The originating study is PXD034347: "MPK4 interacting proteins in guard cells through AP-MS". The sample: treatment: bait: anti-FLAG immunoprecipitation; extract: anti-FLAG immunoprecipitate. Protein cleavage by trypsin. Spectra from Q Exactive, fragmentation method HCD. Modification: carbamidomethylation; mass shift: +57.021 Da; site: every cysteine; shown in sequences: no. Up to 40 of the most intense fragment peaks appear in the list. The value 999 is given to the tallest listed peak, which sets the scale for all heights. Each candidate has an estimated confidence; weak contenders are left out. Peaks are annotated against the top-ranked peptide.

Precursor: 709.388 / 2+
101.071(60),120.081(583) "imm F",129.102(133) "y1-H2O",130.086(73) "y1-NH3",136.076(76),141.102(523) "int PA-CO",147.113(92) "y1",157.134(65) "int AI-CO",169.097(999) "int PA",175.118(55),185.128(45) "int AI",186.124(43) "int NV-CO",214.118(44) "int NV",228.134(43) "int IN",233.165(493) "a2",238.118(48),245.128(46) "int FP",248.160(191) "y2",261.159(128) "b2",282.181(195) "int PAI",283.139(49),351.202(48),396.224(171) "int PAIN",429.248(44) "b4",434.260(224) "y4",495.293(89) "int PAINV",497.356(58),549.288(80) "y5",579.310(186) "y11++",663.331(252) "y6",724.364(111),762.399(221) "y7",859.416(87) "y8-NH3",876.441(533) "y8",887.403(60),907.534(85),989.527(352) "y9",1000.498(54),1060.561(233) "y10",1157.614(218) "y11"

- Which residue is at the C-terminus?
  Lysine [K].

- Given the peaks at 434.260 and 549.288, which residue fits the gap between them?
  The spacing comes out at 115.028. That corresponds to aspartate (D), residue mass 115.027.

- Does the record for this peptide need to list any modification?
  No.

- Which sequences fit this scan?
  {"LFPAINVNDSVTK": "confident, 99%"}

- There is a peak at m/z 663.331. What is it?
  The peak at m/z 663.331 is assigned to y6, which represents the last 6 residues (NDSVTK), charge 1+.

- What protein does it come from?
  Adenosylhomocysteinase 1 (SAHH1, O23255), residues 223 to 235; the same sequence is also encoded elsewhere (other genes: 4).

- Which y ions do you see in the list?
  y1, y2, y4, y5, y6, y7, y8, y9, y10 and y11.